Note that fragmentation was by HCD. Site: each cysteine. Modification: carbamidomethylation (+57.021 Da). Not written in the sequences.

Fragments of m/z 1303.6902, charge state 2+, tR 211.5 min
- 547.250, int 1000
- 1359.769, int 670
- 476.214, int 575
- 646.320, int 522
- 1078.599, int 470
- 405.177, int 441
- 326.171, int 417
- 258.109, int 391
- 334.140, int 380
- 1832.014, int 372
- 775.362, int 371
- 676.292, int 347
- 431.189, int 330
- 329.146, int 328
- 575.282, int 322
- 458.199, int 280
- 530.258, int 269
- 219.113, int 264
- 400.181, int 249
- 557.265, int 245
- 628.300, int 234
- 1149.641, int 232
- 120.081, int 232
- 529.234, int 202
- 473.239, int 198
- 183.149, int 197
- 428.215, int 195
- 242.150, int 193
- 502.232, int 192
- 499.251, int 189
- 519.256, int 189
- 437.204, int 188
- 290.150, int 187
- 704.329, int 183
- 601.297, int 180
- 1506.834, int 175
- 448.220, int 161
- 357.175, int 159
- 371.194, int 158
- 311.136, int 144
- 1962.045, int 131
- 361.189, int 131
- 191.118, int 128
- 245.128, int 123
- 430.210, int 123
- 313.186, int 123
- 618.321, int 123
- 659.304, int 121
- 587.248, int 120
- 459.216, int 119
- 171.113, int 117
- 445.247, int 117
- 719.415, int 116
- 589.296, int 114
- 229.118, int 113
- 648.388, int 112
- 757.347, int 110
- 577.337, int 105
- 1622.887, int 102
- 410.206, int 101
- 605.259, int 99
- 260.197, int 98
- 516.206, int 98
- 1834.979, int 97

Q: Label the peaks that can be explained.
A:
260.197 y2
577.337 y5
719.415 y7
1078.599 y10
1149.641 y11
1359.769 y13
1506.834 y14
1832.014 y17
219.113 b2
290.150 b3
405.177 b4
476.214 b5
547.250 b6
646.320 b7
775.362 b8
458.199 b5-18
757.347 b8-18
191.118 a2
448.220 a5
519.256 a6
618.321 a7
171.113 int. AV
229.118 int. VE
242.150 int. AAV
245.128 int. FP
258.109 int. ADA
326.171 int. VEP
329.146 int. ADAA
334.140 int. FAD
357.175 int. DAAV
371.194 int. AAVE
473.239 int. PIDF
589.296 int. PVYAAS
120.081 imm F

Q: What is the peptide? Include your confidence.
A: AFADAAVEPIDFPIAPVYAASMVLK
ID confidence: secure